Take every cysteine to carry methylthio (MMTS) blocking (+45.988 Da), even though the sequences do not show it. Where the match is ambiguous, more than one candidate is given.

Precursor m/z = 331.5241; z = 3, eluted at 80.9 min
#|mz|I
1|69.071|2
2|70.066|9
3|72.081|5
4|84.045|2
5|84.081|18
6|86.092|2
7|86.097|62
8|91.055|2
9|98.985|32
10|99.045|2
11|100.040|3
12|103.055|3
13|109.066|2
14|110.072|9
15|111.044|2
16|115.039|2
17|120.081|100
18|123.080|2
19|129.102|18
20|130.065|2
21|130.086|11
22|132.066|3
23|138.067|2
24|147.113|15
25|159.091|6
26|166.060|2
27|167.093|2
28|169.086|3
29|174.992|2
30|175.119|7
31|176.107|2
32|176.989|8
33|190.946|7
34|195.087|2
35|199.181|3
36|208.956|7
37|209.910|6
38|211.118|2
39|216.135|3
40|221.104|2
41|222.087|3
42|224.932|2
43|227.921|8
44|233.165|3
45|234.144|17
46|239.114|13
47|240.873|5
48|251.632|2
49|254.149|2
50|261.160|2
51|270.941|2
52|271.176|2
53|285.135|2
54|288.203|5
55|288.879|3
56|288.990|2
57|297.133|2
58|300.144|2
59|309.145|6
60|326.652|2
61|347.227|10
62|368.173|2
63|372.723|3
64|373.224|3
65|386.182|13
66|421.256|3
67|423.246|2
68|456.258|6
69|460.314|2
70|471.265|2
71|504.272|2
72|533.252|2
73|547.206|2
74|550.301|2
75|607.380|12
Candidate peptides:
1. FTHFILSK | 0.99
Formula: C49H73N11O11; Backbone bonds with an ion: 7 of 7; Precursor neutral mass: 991.550 Da; Order not shown by the fragments: none
Fragment ions: 120.081: imm(F) | 86.097: imm(L/I) | 129.102: y1-H2O | 84.081: imm(K-NH3) | 234.144: y2 | 147.113: y1 | 239.114: int. TH | 386.182: b3 | 607.380: y5 | 130.086: y1-NH3 | 347.227: y3 | 110.072: imm(H) | 216.135: y2-H2O | 233.165: int. FI-CO | 372.723: y6++ | 211.118: int. TH-CO | 423.246: y7++ | 368.173: b3-H2O | 261.160: int. FI | 285.135: int. HF | 533.252: b4 | 460.314: y4 | 221.104: int. TH-H2O

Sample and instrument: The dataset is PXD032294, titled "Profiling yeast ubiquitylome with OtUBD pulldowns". This one is from Saccharomyces cerevisiae. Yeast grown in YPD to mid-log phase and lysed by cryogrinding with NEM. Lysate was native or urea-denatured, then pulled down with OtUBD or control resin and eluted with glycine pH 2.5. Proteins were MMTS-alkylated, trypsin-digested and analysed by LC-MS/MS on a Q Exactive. Experimental condition: material: whole cell lysate, affinity pulldown eluate; medium: YPD; time: mid-exponential phase. The digest was prepared with trypsin. The instrument was Q Exactive.